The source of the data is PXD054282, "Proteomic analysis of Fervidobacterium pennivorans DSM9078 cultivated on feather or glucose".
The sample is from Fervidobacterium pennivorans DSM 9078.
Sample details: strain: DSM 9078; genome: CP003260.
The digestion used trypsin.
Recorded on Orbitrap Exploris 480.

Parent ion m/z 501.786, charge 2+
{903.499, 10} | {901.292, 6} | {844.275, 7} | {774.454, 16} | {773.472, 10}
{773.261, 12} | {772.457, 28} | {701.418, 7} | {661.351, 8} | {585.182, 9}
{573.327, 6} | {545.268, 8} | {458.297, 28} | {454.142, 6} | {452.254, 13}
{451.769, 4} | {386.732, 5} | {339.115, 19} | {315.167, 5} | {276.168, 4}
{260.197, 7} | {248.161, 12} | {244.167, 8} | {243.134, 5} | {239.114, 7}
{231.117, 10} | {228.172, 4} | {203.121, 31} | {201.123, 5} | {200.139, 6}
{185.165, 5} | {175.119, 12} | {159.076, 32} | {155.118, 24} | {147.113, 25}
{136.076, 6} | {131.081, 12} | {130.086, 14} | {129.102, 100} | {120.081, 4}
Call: VMAKDPLTK
Conf.: 99%
Mods: none; Matched intensity: 55%; Cleavages seen: 7 of 8; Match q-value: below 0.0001; Cleavage: one end was not made by the enzyme; Stretches of unproven order: P6-L7
Peak labels: y1 147.113; y2 248.161; y4 458.297; y5 573.327; y6 701.418; y7 772.457; y7^2+ 386.732; y8 903.499; y8^2+ 452.254; b2 231.117; y1-18 129.102; y1-17 130.086; a2 203.121; internal AKD 315.167